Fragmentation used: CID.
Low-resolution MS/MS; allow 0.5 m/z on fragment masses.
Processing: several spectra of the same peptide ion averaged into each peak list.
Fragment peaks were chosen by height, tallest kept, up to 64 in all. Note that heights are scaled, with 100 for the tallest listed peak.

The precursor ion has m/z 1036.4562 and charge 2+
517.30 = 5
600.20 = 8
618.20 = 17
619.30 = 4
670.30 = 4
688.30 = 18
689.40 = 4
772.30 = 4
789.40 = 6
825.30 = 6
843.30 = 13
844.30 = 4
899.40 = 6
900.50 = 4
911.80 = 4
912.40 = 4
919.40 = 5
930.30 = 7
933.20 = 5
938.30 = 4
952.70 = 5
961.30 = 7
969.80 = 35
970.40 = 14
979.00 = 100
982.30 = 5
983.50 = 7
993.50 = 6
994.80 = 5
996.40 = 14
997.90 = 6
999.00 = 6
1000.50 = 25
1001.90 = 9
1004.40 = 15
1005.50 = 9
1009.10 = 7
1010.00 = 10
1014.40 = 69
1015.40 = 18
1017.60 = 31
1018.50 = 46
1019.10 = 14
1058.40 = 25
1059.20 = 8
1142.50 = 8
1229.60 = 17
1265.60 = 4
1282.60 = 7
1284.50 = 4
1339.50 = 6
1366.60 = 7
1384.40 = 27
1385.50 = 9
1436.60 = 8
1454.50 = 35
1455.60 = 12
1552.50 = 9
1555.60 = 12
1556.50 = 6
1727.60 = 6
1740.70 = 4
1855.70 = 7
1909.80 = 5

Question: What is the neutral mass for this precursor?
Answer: The value is 2070.898 Da, the product of (m/z − 1.00728) and 2.

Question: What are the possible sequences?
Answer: GDTAGDTPGASQPQTPASTDTP
Probability: 99%

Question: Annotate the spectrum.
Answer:
1014.40  y10
1454.50  y15
1384.40  b15
1058.40  b12
1015.40  y10+i
688.30  y7
618.20  b7
1229.60  y12
996.40  y10-H2O
843.30  b10
1555.60  y16
1455.60  y15+i
1552.50  b17
1385.50  b15+i
1436.60  y15-H2O
600.20  b7-H2O
1142.50  y11
1366.60  b15-H2O
1855.70  b20
930.30  b11
1282.60  y13-H2O
789.40  y8
825.30  b10-H2O
899.40  y9-H2O
1339.50  y14-H2O
1556.50  y16+i
1727.60  y18
517.30  b6
900.50  y9-H2O+i
670.30  y7-H2O
1265.60  b14-H2O
689.40  y7+i
912.40  b11-H2O
619.30  b7+i
772.30  b9
844.30  b10+i
1740.70  b19

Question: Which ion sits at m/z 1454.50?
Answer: The annotation at m/z 1454.50 is y15, which stands for the last 15 residues (PGASQPQTPASTDTP), charge 1+.